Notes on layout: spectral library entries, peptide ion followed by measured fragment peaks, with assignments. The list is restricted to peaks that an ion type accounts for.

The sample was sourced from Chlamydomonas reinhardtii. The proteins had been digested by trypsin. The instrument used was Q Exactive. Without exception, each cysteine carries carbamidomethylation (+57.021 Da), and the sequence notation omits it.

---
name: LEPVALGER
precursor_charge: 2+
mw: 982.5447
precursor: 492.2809
productMz: [268.167, 361.178, 371.216, 545.303, 644.373, 741.423, 870.466]
intensity: [12, 6, 10, 73, 38, 100, 5]
ion: ["internal PVA", "y3", "y7 2+", "y5", "y6", "y7", "y8"]
Reliability: high